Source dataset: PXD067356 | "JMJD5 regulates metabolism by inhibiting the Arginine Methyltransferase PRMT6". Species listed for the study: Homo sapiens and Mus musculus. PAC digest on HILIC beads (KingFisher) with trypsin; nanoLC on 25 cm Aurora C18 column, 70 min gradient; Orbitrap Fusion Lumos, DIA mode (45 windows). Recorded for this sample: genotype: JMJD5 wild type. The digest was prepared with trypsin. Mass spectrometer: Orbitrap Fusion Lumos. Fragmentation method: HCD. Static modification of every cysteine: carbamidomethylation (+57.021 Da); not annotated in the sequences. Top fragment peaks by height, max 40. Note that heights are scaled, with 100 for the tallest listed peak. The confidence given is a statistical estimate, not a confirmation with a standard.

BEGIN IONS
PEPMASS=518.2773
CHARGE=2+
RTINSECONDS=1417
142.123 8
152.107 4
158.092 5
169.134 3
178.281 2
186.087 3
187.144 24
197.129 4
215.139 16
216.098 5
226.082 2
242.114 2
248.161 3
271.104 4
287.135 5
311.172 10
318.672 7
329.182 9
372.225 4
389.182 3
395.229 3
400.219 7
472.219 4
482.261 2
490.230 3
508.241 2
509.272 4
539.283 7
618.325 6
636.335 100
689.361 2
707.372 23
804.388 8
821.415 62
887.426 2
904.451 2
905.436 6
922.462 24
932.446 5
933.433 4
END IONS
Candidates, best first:
1. LTNAPGSFTK (99%)
Mods: none
Molecular formula: C46H74N12O15
Explained intensity: 90%
Taxon: Homo sapiens
Measured neutral mass: 1034.540 Da
Order not shown by the fragments: T9-K10
Fragment matches: 636.335 [y6], 821.415 [y8], 187.144 [a2], 922.462 [y9], 707.372 [y7], 215.139 [b2], 311.172 [b3-H2O], 329.182 [b3], 804.388 [y8-NH3], 318.672 [y6^2+], 400.219 [b4], 539.283 [y5], 618.325 [y6-H2O], 905.436 [y9-NH3], 216.098 [int. TN], 287.135 [int. TNA], 158.092 [int. NA-CO], 197.129 [b2-H2O], 509.272 [precursor-H2O^2+], 372.225 [a4], 395.229 [y3], 186.087 [int. NA], 490.230 [int. PGSFT], 248.161 [y2], 389.182 [int. PGSF], 482.261 [y4], 904.451 [y9-H2O], 689.361 [y7-H2O], 242.114 [int. PGS]